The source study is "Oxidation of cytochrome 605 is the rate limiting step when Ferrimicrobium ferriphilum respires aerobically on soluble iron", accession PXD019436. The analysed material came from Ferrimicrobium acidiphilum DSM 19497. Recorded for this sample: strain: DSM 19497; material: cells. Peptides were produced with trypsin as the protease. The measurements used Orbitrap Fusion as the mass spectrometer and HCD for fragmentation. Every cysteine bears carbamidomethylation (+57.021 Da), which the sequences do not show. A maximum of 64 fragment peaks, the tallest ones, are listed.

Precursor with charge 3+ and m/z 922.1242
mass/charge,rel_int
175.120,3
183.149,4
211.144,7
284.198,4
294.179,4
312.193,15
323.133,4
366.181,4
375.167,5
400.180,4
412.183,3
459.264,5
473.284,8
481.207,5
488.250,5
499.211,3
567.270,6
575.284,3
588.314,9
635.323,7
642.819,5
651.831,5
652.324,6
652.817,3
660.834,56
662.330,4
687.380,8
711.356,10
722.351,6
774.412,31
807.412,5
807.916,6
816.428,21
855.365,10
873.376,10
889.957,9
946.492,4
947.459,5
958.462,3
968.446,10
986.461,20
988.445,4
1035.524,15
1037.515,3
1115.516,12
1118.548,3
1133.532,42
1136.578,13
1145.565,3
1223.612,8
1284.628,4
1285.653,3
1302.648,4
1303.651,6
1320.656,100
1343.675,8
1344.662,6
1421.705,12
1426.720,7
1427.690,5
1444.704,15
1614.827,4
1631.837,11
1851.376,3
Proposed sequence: EGPGASPNYIFPLTPSTNFSVDNLAR (0.99)
Formula: C124H186N32O40 | Calculated mass: 2763.3504 Da | Precursor error: +0.1 ppm | Share of listed intensity explained: 89% | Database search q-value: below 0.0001 | Protein match: Periplasmic oligopeptide-binding protein (oppA, A0A0D8FXN5) | Location: 63-88 | Species: Ferrimicrobium acidiphilum | Precursor neutral mass: 2763.351 Da
Peak identities:
| m/z | ion |
|---|---|
| 175.120 | y1 |
| 183.149 | internal-PL-CO |
| 211.144 | internal-PL |
| 294.179 | internal-PLT-H2O |
| 312.193 | internal-PLT |
| 323.133 | b4-H2O |
| 375.167 | internal-PNY |
| 400.180 | internal-PSTN |
| 412.183 | b5 |
| 459.264 | internal-FPLT |
| 473.284 | y4 |
| 481.207 | b6-H2O |
| 488.250 | internal-PNYI |
| 499.211 | b6 |
| 588.314 | y5 |
| 635.323 | internal-PNYIF |
| 651.831 | y12-H2O^2 |
| 652.324 | y12-NH3^2 |
| 660.834 | y12^2 |
| 687.380 | y6 |
| 711.356 | y13^2 |
| 774.412 | y7 |
| 807.412 | y15-H2O^2 |
| 807.916 | y15-NH3^2 |
| 816.428 | y15^2 |
| 855.365 | b9-H2O |
| 873.376 | b9 |
| 889.957 | y16^2 |
| 946.492 | y17^2 |
| 958.462 | a10 |
| 968.446 | b10-H2O |
| 986.461 | b10 |
| 1035.524 | y9 |
| 1115.516 | b11-H2O |
| 1118.548 | y10-H2O |
| 1133.532 | b11 |
| 1136.578 | y10 |
| 1223.612 | y11 |
| 1302.648 | y12-H2O |
| 1303.651 | y12-NH3 |
| 1320.656 | y12 |
| 1343.675 | b13 |
| 1421.705 | y13 |
| 1426.720 | b14-H2O |
| 1427.690 | b14-NH3 |
| 1444.704 | b14 |
| 1614.827 | y15-NH3 |
| 1631.837 | y15 |